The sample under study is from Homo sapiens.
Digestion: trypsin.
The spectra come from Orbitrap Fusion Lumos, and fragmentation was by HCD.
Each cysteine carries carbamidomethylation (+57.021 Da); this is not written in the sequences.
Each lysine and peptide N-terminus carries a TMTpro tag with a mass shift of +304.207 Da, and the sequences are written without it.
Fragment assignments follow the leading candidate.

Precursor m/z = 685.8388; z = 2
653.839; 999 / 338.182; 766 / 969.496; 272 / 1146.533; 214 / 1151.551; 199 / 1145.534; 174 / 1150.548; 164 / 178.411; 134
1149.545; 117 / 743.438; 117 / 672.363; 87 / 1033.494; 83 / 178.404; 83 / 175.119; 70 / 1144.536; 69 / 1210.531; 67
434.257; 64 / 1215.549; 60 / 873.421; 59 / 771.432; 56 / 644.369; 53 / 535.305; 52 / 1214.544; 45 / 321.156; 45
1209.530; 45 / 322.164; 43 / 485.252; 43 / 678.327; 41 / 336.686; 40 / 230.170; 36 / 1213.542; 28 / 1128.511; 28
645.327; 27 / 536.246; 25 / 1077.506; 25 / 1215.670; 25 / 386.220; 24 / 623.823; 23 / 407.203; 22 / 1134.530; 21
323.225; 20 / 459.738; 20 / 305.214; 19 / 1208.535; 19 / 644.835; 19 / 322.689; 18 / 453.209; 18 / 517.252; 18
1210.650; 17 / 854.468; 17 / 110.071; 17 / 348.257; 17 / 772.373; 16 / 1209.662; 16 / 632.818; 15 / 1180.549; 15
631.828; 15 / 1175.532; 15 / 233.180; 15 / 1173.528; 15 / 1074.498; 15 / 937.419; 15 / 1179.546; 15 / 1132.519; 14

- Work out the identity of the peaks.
  precursor-CH4SO++ 653.839
y2+ 338.182
b6-CH4SO+ 969.496
a4+ 743.438
b3+ 672.363
b6+ 1033.494
y1+ 175.119
b1+ 434.257
y7-CH4SO+ 873.421
b4+ 771.432
a3+ 644.369
b2+ 535.305
y2-NH3+ 321.156
y4-CH4SO+ 536.246
b4++ 386.220
b5++ 459.738
intact tag 305.214
y3+ 453.209
b6++ 517.252
b5-CH4SO+ 854.468
immonium H 110.071
y6-CH4SO+ 772.373
y7+ 937.419

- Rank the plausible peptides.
  ETHVM(ox)DYR 99%